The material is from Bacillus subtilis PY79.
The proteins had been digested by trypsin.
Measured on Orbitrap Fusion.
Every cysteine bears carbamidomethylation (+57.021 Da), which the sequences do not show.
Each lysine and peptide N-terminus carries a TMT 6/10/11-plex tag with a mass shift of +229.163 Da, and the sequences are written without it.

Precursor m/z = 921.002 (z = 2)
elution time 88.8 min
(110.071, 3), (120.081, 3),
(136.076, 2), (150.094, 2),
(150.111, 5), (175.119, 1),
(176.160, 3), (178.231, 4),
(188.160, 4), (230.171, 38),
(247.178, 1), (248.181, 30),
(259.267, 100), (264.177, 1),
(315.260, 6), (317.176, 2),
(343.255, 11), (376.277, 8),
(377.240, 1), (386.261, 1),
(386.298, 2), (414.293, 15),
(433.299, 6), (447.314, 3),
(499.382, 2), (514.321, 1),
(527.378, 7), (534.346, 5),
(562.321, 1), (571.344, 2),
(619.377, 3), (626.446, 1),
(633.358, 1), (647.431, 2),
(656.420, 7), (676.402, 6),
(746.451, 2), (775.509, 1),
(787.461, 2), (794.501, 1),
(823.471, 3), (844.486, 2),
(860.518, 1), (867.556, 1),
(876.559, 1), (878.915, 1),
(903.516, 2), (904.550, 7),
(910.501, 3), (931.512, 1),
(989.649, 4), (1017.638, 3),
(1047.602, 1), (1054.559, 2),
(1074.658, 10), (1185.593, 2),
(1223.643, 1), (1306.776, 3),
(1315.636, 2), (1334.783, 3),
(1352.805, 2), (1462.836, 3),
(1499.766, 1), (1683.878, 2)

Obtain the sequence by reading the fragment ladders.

With a charge of 2+, the precursor at m/z 921.002 amounts to 1839.989 Da as a neutral molecule.

y series, C-terminal end first, starting from the mass of water plus a proton (19.018):
y1 376.277: +357.259 = K(+229.16)
y2 433.299: +57.022 = G
y3 619.377: +186.078 = W
y4 676.402: +57.025 = G
y5 823.471: +147.069 = F
y6 910.501: +87.030 = S
y8 1054.559: +144.058 = a gap, perhaps G + S
y9 1185.593: +131.034 = M
Last y ion to MH+: 655.40 = residues not identified by this step

b ladder (N-terminus first), start = proton (1.007):
b1 343.255: +342.248 = L/I with the terminal +229.16
b2 414.293: +71.038 = A
b3 527.378: +113.085 = L/I
b4 656.420: +129.042 = E
b5 787.461: +131.041 = M
b6 844.486: +57.025 = G
b7 931.512: +87.026 = S

The peptide comes out as LAIEMGSSFGWGK, calculated mass 1839.996 Da. Caveat: nothing in these steps tells L from I.

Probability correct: 99%
Fragment matches:
120.081  imm. F
230.171  whole tag
315.260  a1
343.255  b1
376.277  y1
386.298  a2
414.293  b2
433.299  y2
499.382  a3
527.378  b3
619.377  y3
656.420  b4
676.402  y4
787.461  b5
823.471  y5
844.486  b6
903.516  a7
910.501  y6
931.512  b7
1054.559  y8
1185.593  y9